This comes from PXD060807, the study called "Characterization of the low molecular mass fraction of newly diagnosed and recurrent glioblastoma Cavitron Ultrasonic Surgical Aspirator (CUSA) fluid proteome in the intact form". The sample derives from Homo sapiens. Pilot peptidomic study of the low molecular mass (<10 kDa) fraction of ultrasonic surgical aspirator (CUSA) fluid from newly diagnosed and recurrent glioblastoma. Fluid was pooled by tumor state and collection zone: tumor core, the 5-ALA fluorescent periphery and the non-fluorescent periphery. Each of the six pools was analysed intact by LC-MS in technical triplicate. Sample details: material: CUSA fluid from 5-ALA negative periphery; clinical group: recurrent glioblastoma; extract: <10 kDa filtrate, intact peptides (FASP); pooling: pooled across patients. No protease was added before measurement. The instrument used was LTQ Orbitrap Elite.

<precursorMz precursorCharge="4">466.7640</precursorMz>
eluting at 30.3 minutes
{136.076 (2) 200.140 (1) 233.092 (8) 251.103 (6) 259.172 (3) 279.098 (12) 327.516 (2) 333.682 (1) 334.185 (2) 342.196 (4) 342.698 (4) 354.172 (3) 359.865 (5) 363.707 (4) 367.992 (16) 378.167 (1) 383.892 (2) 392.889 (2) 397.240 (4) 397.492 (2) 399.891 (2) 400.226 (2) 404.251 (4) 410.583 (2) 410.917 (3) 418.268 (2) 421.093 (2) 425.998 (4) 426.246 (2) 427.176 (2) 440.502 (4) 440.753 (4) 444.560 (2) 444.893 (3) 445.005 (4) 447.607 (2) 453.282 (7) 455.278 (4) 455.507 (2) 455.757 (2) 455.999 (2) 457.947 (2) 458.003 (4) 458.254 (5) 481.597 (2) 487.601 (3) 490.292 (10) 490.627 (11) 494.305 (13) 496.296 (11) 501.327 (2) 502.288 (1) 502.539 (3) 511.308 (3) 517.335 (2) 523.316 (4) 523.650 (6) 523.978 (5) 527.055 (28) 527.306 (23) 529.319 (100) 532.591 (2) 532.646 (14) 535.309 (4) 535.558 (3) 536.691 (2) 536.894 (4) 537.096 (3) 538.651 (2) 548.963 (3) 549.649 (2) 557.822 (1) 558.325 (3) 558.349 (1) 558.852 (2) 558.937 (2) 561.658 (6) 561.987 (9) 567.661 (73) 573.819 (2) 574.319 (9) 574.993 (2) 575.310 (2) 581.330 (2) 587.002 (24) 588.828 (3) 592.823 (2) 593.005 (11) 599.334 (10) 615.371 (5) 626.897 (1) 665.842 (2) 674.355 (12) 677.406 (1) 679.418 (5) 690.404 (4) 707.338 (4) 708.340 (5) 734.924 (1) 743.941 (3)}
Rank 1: YDVEKNNSRIKLGLKS (toss-up, 50%) / YDVEKNNSRIKLGIKS (toss-up, 50%)
Precursor neutral mass: 1863.027 Da
Assigned peaks (top candidate):
m/z 136.076: immonium Y
m/z 251.103: a(2)
m/z 259.172: y(5)(2+)
m/z 279.098: b(2)
m/z 378.167: b(3)
m/z 397.240: y(14)(4+)
m/z 397.492: y(14)(4+) isotope
m/z 404.251: y(4)
m/z 410.583: y(11)(3+)
m/z 425.998: y(15)(4+)
m/z 426.246: y(15)(4+) isotope
m/z 453.282: y(12)(3+)
m/z 487.601: b(12)(3+)
m/z 496.296: y(13)(3+)
m/z 501.327: y(9)(2+)
m/z 517.335: y(5)
m/z 529.319: y(14)(3+)
m/z 558.349: y(10)(2+)
m/z 558.852: y(10)(2+) isotope
m/z 567.661: y(15)(3+)
m/z 587.002: b(15)(3+)
m/z 615.371: y(11)(2+)
m/z 665.842: b(11)-17(2+)
m/z 674.355: b(11)(2+)
m/z 679.418: y(12)(2+)
m/z 743.941: y(13)(2+)